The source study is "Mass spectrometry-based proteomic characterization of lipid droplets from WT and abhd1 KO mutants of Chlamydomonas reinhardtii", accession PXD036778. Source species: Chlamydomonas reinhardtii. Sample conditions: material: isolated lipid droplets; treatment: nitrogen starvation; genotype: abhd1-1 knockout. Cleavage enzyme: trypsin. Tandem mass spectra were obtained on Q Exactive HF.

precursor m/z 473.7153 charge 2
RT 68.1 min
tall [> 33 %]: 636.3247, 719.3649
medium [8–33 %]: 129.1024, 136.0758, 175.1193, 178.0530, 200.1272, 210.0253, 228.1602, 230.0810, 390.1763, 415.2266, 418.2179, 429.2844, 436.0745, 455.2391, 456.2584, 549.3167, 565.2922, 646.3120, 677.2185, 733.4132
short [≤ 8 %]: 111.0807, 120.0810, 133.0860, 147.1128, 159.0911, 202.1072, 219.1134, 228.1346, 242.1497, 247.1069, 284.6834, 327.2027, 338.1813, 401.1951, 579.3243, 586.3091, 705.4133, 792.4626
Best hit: YM(+15.99)AFWGR (0.99)
Formula: C45H59N11O10S
Explained intensity: 43%
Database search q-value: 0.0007
Source protein: Phospholipid/glycerol acyltransferase domain-containing protein (CHLRE_17g707300v5, A0A2K3CPD5)
Protein positions: 83-89
Organism: Chlamydomonas reinhardtii
Order taken from the database: Y1-M2, W5-G6
Peak assignments: 120.08 [imm(F)], 136.08 [imm(Y)], 159.09 [imm(W)], 175.12 [y1+], 247.11 [b2-CH4SO+], 401.20 [y3-NH3+], 418.22 [y3+], 565.29 [y4+], 636.32 [y5+], 719.36 [y6-CH4SO+]